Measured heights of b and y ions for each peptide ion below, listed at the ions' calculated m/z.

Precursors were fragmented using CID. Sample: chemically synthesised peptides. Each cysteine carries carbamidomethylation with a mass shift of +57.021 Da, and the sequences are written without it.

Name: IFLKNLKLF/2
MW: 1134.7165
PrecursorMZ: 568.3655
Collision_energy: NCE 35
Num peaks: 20
166.086 40 y1
261.160 260 b2
279.170 190 y2
374.244 60 b3
381.747 10 y6^2
407.265 70 y3
429.284 140 b7^2
438.289 200 y7^2
485.826 999 b8^2
502.339 60 b4
511.823 290 y8^2
520.349 50 y4
616.382 80 b5
634.392 110 y5
729.466 210 b6
762.487 150 y6
857.561 360 b7
875.571 330 y7
970.645 100 b8
1022.640 30 y8

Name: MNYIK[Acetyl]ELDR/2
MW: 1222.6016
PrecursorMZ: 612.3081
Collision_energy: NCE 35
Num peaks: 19
175.119 30 y1
246.091 270 b2
290.146 180 y2
351.693 10 y5^2
403.230 150 y3
408.235 10 y6^2
409.154 509 b3
489.766 270 y7^2
522.238 200 b4
532.273 400 y4
546.788 180 y8^2
692.344 160 b5
702.378 999 y5
815.462 599 y6
821.386 90 b6
934.470 130 b7
978.525 689 y7
1049.497 80 b8
1092.568 90 y8

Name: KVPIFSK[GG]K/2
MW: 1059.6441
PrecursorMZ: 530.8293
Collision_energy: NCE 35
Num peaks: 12
228.171 120 b2
389.251 10 y2
417.248 480 y6^2
438.307 10 b4
466.782 170 y7^2
476.283 40 y3
585.376 10 b5
623.351 120 y4
736.435 30 y5
833.488 999 y6
914.546 10 b7
932.556 90 y7

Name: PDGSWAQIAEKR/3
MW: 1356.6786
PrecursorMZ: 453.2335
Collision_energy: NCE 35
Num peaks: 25
152.111 62 y2^2
175.119 112 y1
213.087 150 b2
252.150 87 y4^2
270.108 50 b3
303.214 287 y2
308.692 162 y5^2
357.140 50 b4
372.722 75 y6^2
408.240 162 y7^2
432.257 312 y3
501.280 250 y8^2
503.294 762 y4
543.220 87 b5
544.796 87 y9^2
573.307 999 y10^2
592.291 37 b11^2
614.257 187 b6
616.378 450 y5
630.820 837 y11^2
742.315 225 b7
744.436 125 y6
815.473 37 y7
855.400 25 b8
1055.479 50 b10

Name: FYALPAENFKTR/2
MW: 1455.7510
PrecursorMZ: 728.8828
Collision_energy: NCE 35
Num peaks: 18
311.139 170 b2
382.176 300 b3
404.262 10 y3
481.756 160 y8^2
495.260 40 b4
538.298 110 y9^2
551.330 20 y4
573.817 110 y10^2
592.313 10 b5
655.349 40 y11^2
663.350 20 b6
665.373 40 y5
794.416 30 y6
865.453 40 y7
962.505 999 y8
1075.589 40 y9
1146.627 50 y10
1282.647 20 b11

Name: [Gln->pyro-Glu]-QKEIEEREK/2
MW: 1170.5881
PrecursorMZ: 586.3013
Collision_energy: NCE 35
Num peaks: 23
240.134 330 b2
241.634 70 b4^2
276.155 40 y2
281.153 10 y4^2
306.155 20 b5^2
345.674 10 y5^2
369.177 330 b3
370.677 30 b6^2
402.217 50 y6^2
432.257 330 y3
448.727 90 b7^2
466.738 150 y7^2
482.261 280 b4
513.249 100 b8^2
530.785 80 y8^2
561.299 849 y4
611.304 150 b5
690.342 999 y5
740.346 150 b6
803.426 519 y6
896.447 160 b7
932.468 270 y7
1025.490 310 b8

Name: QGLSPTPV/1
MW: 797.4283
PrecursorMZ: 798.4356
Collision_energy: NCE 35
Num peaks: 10
299.171 51 b3
316.187 102 y3
386.203 203 b4
413.239 813 y4
483.256 68 b5
500.271 491 y5
584.304 999 b6
613.356 169 y6
670.377 102 y7
681.357 931 b7

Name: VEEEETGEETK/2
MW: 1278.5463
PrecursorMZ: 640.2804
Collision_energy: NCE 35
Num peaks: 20
229.118 230 b2
248.160 60 y2
358.161 90 b3
377.203 90 y3
487.203 90 b4
506.246 80 y4
526.225 50 y9^2
563.267 390 y5
590.746 70 y10^2
616.246 110 b5
664.315 390 y6
717.294 70 b6
774.315 30 b7
793.357 340 y7
903.358 80 b8
922.400 340 y8
1032.400 70 b9
1051.443 999 y9
1133.448 40 b10
1180.485 60 y10

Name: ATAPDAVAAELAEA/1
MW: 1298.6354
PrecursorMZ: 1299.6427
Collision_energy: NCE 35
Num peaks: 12
456.209 17 b5
527.246 17 b6
626.314 52 b7
697.352 138 b8
768.389 103 b9
773.404 34 y8
897.431 224 b10
1010.515 586 b11
1056.521 121 y11
1081.552 568 b12
1210.595 999 b13
1228.606 34 y13

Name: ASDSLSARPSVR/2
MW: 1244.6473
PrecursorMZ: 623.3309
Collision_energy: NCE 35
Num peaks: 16
274.103 10 b3
343.209 20 y6^2
361.135 20 b4
443.267 10 y8^2
458.272 170 y4
474.219 20 b5
486.783 999 y9^2
536.275 10 b11^2
544.296 70 y10^2
561.251 10 b6
587.812 20 y11^2
614.373 410 y5
772.442 30 y7
788.390 110 b8
972.474 10 b10
1071.543 130 b11

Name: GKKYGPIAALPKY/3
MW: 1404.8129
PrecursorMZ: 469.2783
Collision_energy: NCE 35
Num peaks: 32
182.081 140 y1
186.124 80 b2
260.660 20 y4^2
267.655 20 b5^2
296.179 20 y5^2
310.176 120 y2
314.219 30 b3
316.182 50 b6^2
331.697 40 y6^2
372.724 519 b7^2
407.229 799 y3
408.242 579 b8^2
436.766 50 y8^2
443.761 270 b9^2
477.282 70 b4
500.303 539 b10^2
520.313 280 y4
534.303 80 b5
546.808 10 y10^2
548.829 150 b11^2
591.350 480 y5
610.856 300 y11^2
612.877 999 b12^2
631.356 50 b6
662.387 569 y6
674.903 20 y12^2
744.440 160 b7
775.471 50 y7
815.477 100 b8
872.524 10 y8
886.515 50 b9
999.599 170 b10

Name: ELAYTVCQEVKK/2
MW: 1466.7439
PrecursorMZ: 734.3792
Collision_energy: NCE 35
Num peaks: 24
243.134 70 b2
275.208 90 y2
314.171 120 b3
374.276 80 y3
445.742 20 y7^2
477.234 40 b4
496.266 170 y8^2
503.319 80 y4
578.282 549 b5
613.316 679 y10^2
631.377 100 y5
661.326 20 b11^2
669.858 260 y11^2
677.350 50 b6
791.408 619 y6
837.381 20 b7
890.476 529 y7
965.440 20 b8
991.524 999 y8
1094.482 60 b9
1154.587 350 y9
1193.551 90 b10
1225.625 190 y10
1321.646 60 b11

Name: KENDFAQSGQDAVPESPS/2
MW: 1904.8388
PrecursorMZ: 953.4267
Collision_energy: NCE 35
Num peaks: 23
290.135 20 y3
516.230 529 y5
615.298 30 y6
634.283 10 b5
686.336 10 y7
695.815 10 b13^2
705.320 20 b6
801.362 10 y8
808.863 20 b15^2
833.379 50 b7
852.379 70 b16^2
900.905 100 b17^2
920.411 40 b8
986.443 10 y10
1073.475 30 y11
1105.491 20 b10
1201.533 20 y12
1220.518 10 b11
1272.570 20 y13
1291.555 30 b12
1390.623 999 b13
1616.719 30 b15
1703.751 40 b16

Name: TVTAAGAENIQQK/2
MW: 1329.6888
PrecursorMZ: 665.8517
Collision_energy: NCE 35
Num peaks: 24
201.123 30 b2
275.171 100 y2
302.171 60 b3
373.208 40 b4
403.230 260 y3
444.245 150 b5
479.751 50 y9^2
501.267 70 b6
515.270 40 y10^2
516.314 130 y4
565.794 819 y11^2
572.304 90 b7
630.357 310 y5
701.346 130 b8
759.400 340 y6
815.389 100 b9
830.437 230 y7
887.458 999 y8
928.473 420 b10
958.495 340 y9
1029.532 140 y10
1056.532 200 b11
1130.580 240 y11
1184.591 200 b12